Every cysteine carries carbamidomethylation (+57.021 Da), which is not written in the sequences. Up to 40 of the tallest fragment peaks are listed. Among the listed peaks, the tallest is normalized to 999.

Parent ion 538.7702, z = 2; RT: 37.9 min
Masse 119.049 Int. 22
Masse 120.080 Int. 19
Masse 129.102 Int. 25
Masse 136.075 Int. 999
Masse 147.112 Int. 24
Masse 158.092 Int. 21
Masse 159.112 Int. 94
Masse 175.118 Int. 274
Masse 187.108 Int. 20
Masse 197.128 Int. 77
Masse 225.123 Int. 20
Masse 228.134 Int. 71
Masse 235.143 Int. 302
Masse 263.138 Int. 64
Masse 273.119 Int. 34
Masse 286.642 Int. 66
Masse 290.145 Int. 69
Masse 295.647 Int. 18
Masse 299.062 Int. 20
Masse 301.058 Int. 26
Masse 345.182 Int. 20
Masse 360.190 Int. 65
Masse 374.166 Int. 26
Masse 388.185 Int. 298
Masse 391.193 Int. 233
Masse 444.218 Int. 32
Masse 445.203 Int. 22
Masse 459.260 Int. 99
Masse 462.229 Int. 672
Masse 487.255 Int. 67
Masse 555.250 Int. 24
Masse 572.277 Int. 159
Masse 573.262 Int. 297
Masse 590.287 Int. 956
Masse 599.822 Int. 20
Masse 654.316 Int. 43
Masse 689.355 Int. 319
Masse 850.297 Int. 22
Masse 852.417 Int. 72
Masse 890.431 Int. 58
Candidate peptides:
1. [Gln->pyro-Glu]-QIYVQATDR (confident, 99%)
Mods: cyclisation to pyroglutamate on the N-terminus
Molecular formula: C47H73N13O16
Precursor mass error: -3.7 ppm
Intensity explained: 93%
Cleavages seen: 7 of 8
Protein match: Protocadherin alpha-C2 (PCDHAC2, Q9Y5I4)
Organism: Homo sapiens
Measured neutral mass: 1075.526 Da
Residues whose order the peaks leave open: Q1-I2
Identified fragments:
136.075,immonium Y
158.092,y1-NH3
175.118,y1
197.128,a2
225.123,b2
228.134,internal VQ
235.143,internal YV-CO
263.138,internal YV
273.119,y2-NH3
286.642,y5-H2O²⁺
290.145,y2
295.647,y5²⁺
345.182,y6²⁺
360.190,a3
374.166,y3-NH3
388.185,b3
391.193,y3
444.218,y4-H2O
445.203,y4-NH3
459.260,a4
462.229,y4
487.255,b4
572.277,y5-H2O
573.262,y5-NH3
590.287,y5
689.355,y6
852.417,y7

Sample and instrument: Sample origin: Homo sapiens. MS2 fragmentation method: HCD.